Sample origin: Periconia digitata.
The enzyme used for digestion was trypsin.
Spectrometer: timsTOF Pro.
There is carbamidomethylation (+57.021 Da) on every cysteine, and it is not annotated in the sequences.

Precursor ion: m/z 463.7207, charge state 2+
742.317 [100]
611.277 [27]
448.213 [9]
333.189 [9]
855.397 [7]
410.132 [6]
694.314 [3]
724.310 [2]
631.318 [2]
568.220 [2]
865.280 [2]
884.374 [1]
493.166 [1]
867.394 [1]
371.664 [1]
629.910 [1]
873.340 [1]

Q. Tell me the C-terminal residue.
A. Lysine, i.e. K.

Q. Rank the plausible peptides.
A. AIMYDWK
Posterior probability: 99%

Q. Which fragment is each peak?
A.
742.317	y5
611.277	y4
448.213	y3
333.189	y2
855.397	y6
410.132	int. MYD
724.310	y5-H2O
371.664	y5 2+

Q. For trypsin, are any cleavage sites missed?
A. No site was missed.

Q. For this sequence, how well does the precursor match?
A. -10.7 ppm, based on a calculated m/z of 463.7257.

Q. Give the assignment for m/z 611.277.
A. The peak at m/z 611.277 comes from y4, that is, the last 4 residues (YDWK), charge 1+.

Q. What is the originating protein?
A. Uncharacterized protein (PDIGIT_LOCUS5630, A0A9W4UBG9), residues 229 to 235.